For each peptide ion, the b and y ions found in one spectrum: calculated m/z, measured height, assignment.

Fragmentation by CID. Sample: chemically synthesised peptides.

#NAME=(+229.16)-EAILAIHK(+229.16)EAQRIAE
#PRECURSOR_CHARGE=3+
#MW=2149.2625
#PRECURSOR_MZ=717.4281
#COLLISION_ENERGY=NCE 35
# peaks
peak_mz 332.182 | y 2 | id y_3
peak_mz 344.193 | y 1 | id y_6^2
peak_mz 359.213 | y 13 | id b_1
peak_mz 430.250 | y 17 | id b_2
peak_mz 488.283 | y 15 | id y_4
peak_mz 489.303 | y 12 | id b_7^2
peak_mz 543.334 | y 30 | id b_3
peak_mz 587.343 | y 36 | id y_8^2
peak_mz 616.341 | y 13 | id y_5
peak_mz 656.418 | y 67 | id b_4
peak_mz 667.932 | y 100 | id b_8^2
peak_mz 687.378 | y 40 | id y_6
peak_mz 727.455 | y 35 | id b_5
peak_mz 732.453 | y 29 | id b_9^2
peak_mz 747.933 | y 12 | id y_11^2
peak_mz 767.971 | y 16 | id b_10^2
peak_mz 804.475 | y 23 | id y_12^2
peak_mz 816.421 | y 20 | id y_7
peak_mz 832.001 | y 23 | id b_11^2
peak_mz 840.539 | y 45 | id b_6
peak_mz 861.017 | y 15 | id y_13^2
peak_mz 896.536 | y 45 | id y_14^2
peak_mz 910.051 | y 6 | id b_12^2
peak_mz 966.593 | y 4 | id b_13^2
peak_mz 977.598 | y 6 | id b_7
peak_mz 1002.112 | y 5 | id b_14^2
peak_mz 1173.679 | y 7 | id y_8
peak_mz 1310.738 | y 5 | id y_9
peak_mz 1423.822 | y 1 | id y_10
peak_mz 1494.859 | y 2 | id y_11

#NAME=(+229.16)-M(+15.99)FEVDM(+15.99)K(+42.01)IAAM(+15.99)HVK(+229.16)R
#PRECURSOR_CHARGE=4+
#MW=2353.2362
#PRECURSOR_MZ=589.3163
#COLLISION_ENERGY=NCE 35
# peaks
peak_mz 353.209 | y 2 | id y_7^3
peak_mz 377.206 | y 2 | id b_1
peak_mz 384.756 | y 2 | id y_4^2
peak_mz 390.904 | y 3 | id y_8^3
peak_mz 447.606 | y 8 | id y_9^3
peak_mz 458.273 | y 2 | id y_5^2
peak_mz 493.792 | y 9 | id y_6^2
peak_mz 496.618 | y 25 | id y_10^3
peak_mz 524.274 | y 3 | id b_2
peak_mz 529.311 | y 100 | id y_7^2
peak_mz 534.960 | y 11 | id y_11^3
peak_mz 567.983 | y 7 | id y_12^3
peak_mz 575.273 | y 3 | id b_12^3
peak_mz 592.780 | y 3 | id b_7^2
peak_mz 649.322 | y 4 | id b_8^2
peak_mz 653.317 | y 11 | id b_3
peak_mz 670.905 | y 32 | id y_9^2
peak_mz 684.841 | y 2 | id b_9^2
peak_mz 727.382 | y 1 | id b_14^3
peak_mz 744.423 | y 5 | id y_10^2
peak_mz 752.385 | y 14 | id b_4
peak_mz 793.877 | y 1 | id b_11^2
peak_mz 801.937 | y 8 | id y_11^2
peak_mz 851.471 | y 1 | id y_12^2
peak_mz 867.412 | y 9 | id b_5
peak_mz 1014.447 | y 5 | id b_6
peak_mz 1184.553 | y 2 | id b_7

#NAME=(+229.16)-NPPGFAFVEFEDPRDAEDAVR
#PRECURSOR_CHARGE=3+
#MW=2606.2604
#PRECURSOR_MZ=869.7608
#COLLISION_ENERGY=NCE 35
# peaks
peak_mz 344.213 | y 5 | id b_1
peak_mz 345.224 | y 13 | id y_3
peak_mz 460.251 | y 3 | id y_4
peak_mz 514.760 | y 100 | id y_9^2
peak_mz 660.331 | y 6 | id y_6
peak_mz 710.329 | y 4 | id y_12^2
peak_mz 742.409 | y 1 | id b_5
peak_mz 775.358 | y 4 | id y_7
peak_mz 813.446 | y 3 | id b_6
peak_mz 960.514 | y 2 | id b_7
peak_mz 974.476 | y 7 | id b_15^2
peak_mz 1009.994 | y 2 | id b_16^2
peak_mz 1028.512 | y 7 | id y_9
peak_mz 1035.482 | y 1 | id y_18^2
peak_mz 1059.583 | y 2 | id b_8
peak_mz 1074.515 | y 1 | id b_17^2
peak_mz 1084.008 | y 2 | id y_19^2
peak_mz 1132.535 | y 27 | id y_20^2
peak_mz 1167.547 | y 2 | id b_19^2
peak_mz 1188.625 | y 4 | id b_9
peak_mz 1217.082 | y 4 | id b_20^2
peak_mz 1464.736 | y 1 | id b_11
peak_mz 1579.763 | y 32 | id b_12

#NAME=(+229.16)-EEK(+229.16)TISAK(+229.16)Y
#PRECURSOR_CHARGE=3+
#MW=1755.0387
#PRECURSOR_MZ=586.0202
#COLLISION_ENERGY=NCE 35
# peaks
peak_mz 182.081 | y 2 | id y_1
peak_mz 359.213 | y 17 | id b_1
peak_mz 405.750 | y 3 | id y_5^2
peak_mz 423.260 | y 24 | id b_3^2
peak_mz 456.274 | y 3 | id y_6^2
peak_mz 473.784 | y 66 | id b_4^2
peak_mz 488.255 | y 30 | id b_2
peak_mz 530.326 | y 97 | id b_5^2
peak_mz 539.339 | y 19 | id y_2
peak_mz 573.842 | y 25 | id b_6^2
peak_mz 609.361 | y 16 | id b_7^2
peak_mz 610.376 | y 23 | id y_3
peak_mz 634.903 | y 39 | id y_7^2
peak_mz 697.408 | y 100 | id y_4
peak_mz 699.424 | y 34 | id y_8^2
peak_mz 787.990 | y 3 | id b_8^2
peak_mz 810.492 | y 19 | id y_5
peak_mz 911.540 | y 18 | id y_6
peak_mz 946.561 | y 3 | id b_4
peak_mz 1059.645 | y 7 | id b_5
peak_mz 1146.677 | y 2 | id b_6
peak_mz 1217.714 | y 2 | id b_7

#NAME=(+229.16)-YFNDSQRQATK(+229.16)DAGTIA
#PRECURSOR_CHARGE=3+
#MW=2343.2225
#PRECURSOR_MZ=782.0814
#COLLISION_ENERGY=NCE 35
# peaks
peak_mz 393.234 | y 14 | id b_1
peak_mz 540.302 | y 10 | id b_2
peak_mz 570.785 | y 19 | id b_7^2
peak_mz 634.815 | y 5 | id b_8^2
peak_mz 654.345 | y 10 | id b_3
peak_mz 670.333 | y 5 | id b_9^2
peak_mz 680.891 | y 24 | id y_11^2
peak_mz 720.857 | y 5 | id b_10^2
peak_mz 744.920 | y 5 | id y_12^2
peak_mz 769.372 | y 90 | id b_4
peak_mz 788.436 | y 100 | id y_13^2
peak_mz 845.950 | y 5 | id y_14^2
peak_mz 856.404 | y 10 | id b_5
peak_mz 902.971 | y 5 | id y_15^2
peak_mz 904.530 | y 5 | id y_7
peak_mz 957.000 | y 10 | id b_12^2
peak_mz 976.505 | y 29 | id y_16^2
peak_mz 984.462 | y 14 | id b_6
peak_mz 992.518 | y 5 | id b_13^2
peak_mz 1005.578 | y 10 | id y_8
peak_mz 1071.553 | y 5 | id b_15^2
peak_mz 1076.615 | y 10 | id y_9
peak_mz 1204.673 | y 5 | id y_10

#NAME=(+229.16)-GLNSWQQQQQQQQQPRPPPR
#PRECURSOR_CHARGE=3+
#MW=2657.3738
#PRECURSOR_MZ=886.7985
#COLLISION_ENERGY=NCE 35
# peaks
peak_mz 287.192 | y 7 | id b_1
peak_mz 360.219 | y 5 | id y_6^2
peak_mz 369.224 | y 7 | id y_3
peak_mz 400.276 | y 9 | id b_2
peak_mz 424.248 | y 4 | id y_7^2
peak_mz 466.277 | y 75 | id y_4
peak_mz 488.278 | y 4 | id y_8^2
peak_mz 514.319 | y 22 | id b_3
peak_mz 552.307 | y 2 | id y_9^2
peak_mz 601.351 | y 27 | id b_4
peak_mz 616.336 | y 5 | id y_10^2
peak_mz 622.378 | y 2 | id y_5
peak_mz 680.366 | y 4 | id y_11^2
peak_mz 719.431 | y 5 | id y_6
peak_mz 744.395 | y 7 | id y_12^2
peak_mz 787.430 | y 38 | id b_5
peak_mz 808.424 | y 13 | id y_13^2
peak_mz 847.490 | y 7 | id y_7
peak_mz 872.453 | y 13 | id y_14^2
peak_mz 915.489 | y 47 | id b_6
peak_mz 936.483 | y 11 | id y_15^2
peak_mz 1029.522 | y 18 | id y_16^2
peak_mz 1043.547 | y 35 | id b_7
peak_mz 1073.038 | y 40 | id y_17^2
peak_mz 1097.059 | y 100 | id b_16^2
peak_mz 1130.060 | y 35 | id y_18^2
peak_mz 1145.586 | y 4 | id b_17^2
peak_mz 1171.606 | y 25 | id b_8
peak_mz 1186.602 | y 16 | id y_19^2
peak_mz 1194.112 | y 2 | id b_18^2
peak_mz 1231.665 | y 4 | id y_10
peak_mz 1242.638 | y 44 | id b_19^2
peak_mz 1299.664 | y 16 | id b_9
peak_mz 1427.723 | y 13 | id b_10
peak_mz 1555.781 | y 7 | id b_11
peak_mz 1683.840 | y 4 | id b_12
peak_mz 1811.899 | y 4 | id b_13
peak_mz 1939.957 | y 4 | id b_14

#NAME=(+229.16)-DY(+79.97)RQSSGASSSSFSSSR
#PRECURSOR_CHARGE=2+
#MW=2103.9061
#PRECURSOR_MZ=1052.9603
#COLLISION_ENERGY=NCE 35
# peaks
peak_mz 345.197 | y 21 | id b_1
peak_mz 349.183 | y 1 | id y_3
peak_mz 436.215 | y 3 | id y_4
peak_mz 530.239 | y 1 | id y_11^2
peak_mz 583.283 | y 7 | id y_5
peak_mz 588.227 | y 2 | id b_2
peak_mz 670.315 | y 5 | id y_6
peak_mz 744.328 | y 4 | id b_3
peak_mz 757.348 | y 6 | id y_7
peak_mz 759.351 | y 2 | id y_15^2
peak_mz 835.356 | y 2 | id b_13^2
peak_mz 844.380 | y 12 | id y_8
peak_mz 872.386 | y 29 | id b_4
peak_mz 880.865 | y 100 | id y_16^2
peak_mz 931.412 | y 11 | id y_9
peak_mz 959.419 | y 5 | id b_5
peak_mz 965.905 | y 12 | id b_16^2
peak_mz 1002.449 | y 8 | id y_10
peak_mz 1059.470 | y 6 | id y_11
peak_mz 1103.472 | y 2 | id b_7
peak_mz 1146.502 | y 8 | id y_12
peak_mz 1174.509 | y 6 | id b_8
peak_mz 1233.534 | y 6 | id y_13
peak_mz 1261.541 | y 3 | id b_9
peak_mz 1361.593 | y 3 | id y_14
peak_mz 1760.724 | y 24 | id y_16

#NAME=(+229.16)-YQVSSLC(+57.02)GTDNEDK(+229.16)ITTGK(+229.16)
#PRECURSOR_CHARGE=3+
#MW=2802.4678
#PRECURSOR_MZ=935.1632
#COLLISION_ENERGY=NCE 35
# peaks
peak_mz 376.276 | y 7 | id y_1
peak_mz 393.234 | y 17 | id b_1
peak_mz 433.297 | y 14 | id y_2
peak_mz 521.292 | y 37 | id b_2
peak_mz 534.345 | y 16 | id y_3
peak_mz 553.371 | y 100 | id y_6^2
peak_mz 610.884 | y 24 | id y_7^2
peak_mz 620.361 | y 24 | id b_3
peak_mz 635.393 | y 43 | id y_4
peak_mz 675.406 | y 8 | id y_8^2
peak_mz 707.393 | y 17 | id b_4
peak_mz 732.427 | y 97 | id y_9^2
peak_mz 748.477 | y 23 | id y_5
peak_mz 789.941 | y 14 | id y_10^2
peak_mz 794.425 | y 17 | id b_5
peak_mz 840.464 | y 5 | id y_11^2
peak_mz 868.975 | y 25 | id y_12^2
peak_mz 907.509 | y 18 | id b_6
peak_mz 948.990 | y 23 | id y_13^2
peak_mz 1005.533 | y 19 | id y_14^2
peak_mz 1028.506 | y 24 | id b_14^2
peak_mz 1049.049 | y 27 | id y_15^2
peak_mz 1067.539 | y 14 | id b_7
peak_mz 1085.049 | y 20 | id b_15^2
peak_mz 1092.565 | y 72 | id y_16^2
peak_mz 1105.734 | y 16 | id y_6
peak_mz 1124.561 | y 5 | id b_8
peak_mz 1135.572 | y 13 | id b_16^2
peak_mz 1142.099 | y 35 | id y_17^2
peak_mz 1186.096 | y 4 | id b_17^2
peak_mz 1206.128 | y 27 | id y_18^2
peak_mz 1214.607 | y 7 | id b_18^2
peak_mz 1220.761 | y 5 | id y_7
peak_mz 1225.608 | y 5 | id b_9
peak_mz 1340.635 | y 55 | id b_10
peak_mz 1349.804 | y 2 | id y_8
peak_mz 1454.678 | y 3 | id b_11
peak_mz 1463.847 | y 5 | id y_9
peak_mz 1578.874 | y 2 | id y_10
peak_mz 1583.721 | y 6 | id b_12
peak_mz 1698.748 | y 36 | id b_13
peak_mz 1736.943 | y 2 | id y_12